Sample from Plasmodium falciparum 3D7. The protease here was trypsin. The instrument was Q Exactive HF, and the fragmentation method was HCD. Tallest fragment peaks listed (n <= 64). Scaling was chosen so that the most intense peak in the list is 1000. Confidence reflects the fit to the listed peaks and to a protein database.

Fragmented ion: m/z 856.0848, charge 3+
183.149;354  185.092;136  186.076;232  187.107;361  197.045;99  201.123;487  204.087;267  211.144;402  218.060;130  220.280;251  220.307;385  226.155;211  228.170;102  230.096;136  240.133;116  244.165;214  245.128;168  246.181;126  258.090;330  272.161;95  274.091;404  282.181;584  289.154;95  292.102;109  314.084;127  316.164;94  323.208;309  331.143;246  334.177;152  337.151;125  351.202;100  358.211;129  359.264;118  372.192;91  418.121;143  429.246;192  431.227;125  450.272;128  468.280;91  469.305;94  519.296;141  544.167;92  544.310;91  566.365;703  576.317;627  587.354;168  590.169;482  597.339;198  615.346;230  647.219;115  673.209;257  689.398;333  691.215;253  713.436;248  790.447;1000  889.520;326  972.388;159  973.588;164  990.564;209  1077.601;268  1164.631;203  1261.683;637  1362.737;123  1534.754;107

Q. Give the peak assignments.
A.
790.447	y7
1261.683	y12
576.317	y5
282.181	internal PLA
590.169	internal PC[Carbamidomethyl]C[Carbamidomethyl]GD
187.107	b2
689.398	y6
889.520	y8
1077.601	y10
691.215	internal PC[Carbamidomethyl]C[Carbamidomethyl]GDT
331.143	internal LGC[Carbamidomethyl]
615.346	b6
990.564	y9
1164.631	y11
597.339	b6-H2O
429.246	internal FPLA
587.354	a6
334.177	b3
418.121	internal PC[Carbamidomethyl]C[Carbamidomethyl]
519.296	y4
358.211	internal FPL
246.181	y2
431.227	b4
1362.737	y13
359.264	y3
1534.754	y15
228.170	y2-H2O
272.161	internal TLG
316.164	b3-H2O
544.310	b5

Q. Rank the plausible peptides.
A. SVFPLAPC[Carbamidomethyl]C[Carbamidomethyl]GDTPSSTVTLGC[Carbamidomethyl]LVK (confidence 0.99)

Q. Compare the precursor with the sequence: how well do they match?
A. The theoretical m/z is 856.0832, which gives an error of +1.9 ppm.

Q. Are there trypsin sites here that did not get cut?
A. No missed cleavages.